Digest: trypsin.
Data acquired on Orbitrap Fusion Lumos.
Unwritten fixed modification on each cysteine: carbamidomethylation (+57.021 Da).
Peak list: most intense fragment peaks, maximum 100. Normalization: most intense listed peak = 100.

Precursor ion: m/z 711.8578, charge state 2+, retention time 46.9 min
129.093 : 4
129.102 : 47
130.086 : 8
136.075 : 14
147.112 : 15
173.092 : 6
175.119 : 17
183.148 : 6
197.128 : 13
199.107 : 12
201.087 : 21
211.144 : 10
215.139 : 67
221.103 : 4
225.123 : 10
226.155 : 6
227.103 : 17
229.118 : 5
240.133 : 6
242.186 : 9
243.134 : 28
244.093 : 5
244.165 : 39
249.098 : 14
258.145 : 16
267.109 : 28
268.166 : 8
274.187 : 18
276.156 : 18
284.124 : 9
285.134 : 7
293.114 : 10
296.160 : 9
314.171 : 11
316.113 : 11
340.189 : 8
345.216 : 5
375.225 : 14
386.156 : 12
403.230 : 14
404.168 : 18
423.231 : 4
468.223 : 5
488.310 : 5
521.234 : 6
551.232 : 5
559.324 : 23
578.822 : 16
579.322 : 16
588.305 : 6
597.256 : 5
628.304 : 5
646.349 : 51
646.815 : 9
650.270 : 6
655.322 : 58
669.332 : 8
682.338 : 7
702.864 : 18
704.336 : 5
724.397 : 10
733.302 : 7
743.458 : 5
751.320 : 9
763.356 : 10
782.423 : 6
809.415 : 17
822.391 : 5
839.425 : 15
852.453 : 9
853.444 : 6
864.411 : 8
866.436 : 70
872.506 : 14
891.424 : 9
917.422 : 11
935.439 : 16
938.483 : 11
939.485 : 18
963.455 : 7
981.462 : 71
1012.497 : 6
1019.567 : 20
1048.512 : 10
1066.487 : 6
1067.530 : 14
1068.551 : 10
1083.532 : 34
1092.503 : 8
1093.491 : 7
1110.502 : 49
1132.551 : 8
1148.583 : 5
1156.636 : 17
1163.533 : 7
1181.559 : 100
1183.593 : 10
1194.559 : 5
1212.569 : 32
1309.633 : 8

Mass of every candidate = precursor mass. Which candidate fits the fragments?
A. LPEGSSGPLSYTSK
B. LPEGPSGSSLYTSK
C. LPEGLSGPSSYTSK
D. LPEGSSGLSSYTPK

Best fit: D
Matching b and y ions: 10 for A, 7 for B, 7 for C and 13 for D.

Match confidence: 0.99
Peaks accounted for: y1-18 129.102 | y1-17 130.086 | Y immonium 136.075 | y1 147.112 | a2 183.148 | b2 211.144 | y2-18 226.155 | y2 244.165 | int. SGL 258.145 | int. PEG 284.124 | b3 340.189 | y3 345.216 | b7 628.304 | y13-17^2 646.815 | y13^2 655.322 | y6 682.338 | precursor-18^2 702.864 | y8 852.453 | y9 939.485 | y11-17 1066.487 | y11 1083.532 | y12-18 1194.559 | y12 1212.569 | y13 1309.633
Likely also present: ELAEDGYSGVEVR (2+), giving y1 175.119 | b2 243.134 | y2 274.187 | b3 314.171 | y3 403.230 | y5 559.324 | y7 809.415 | y8 866.436 | y9 981.462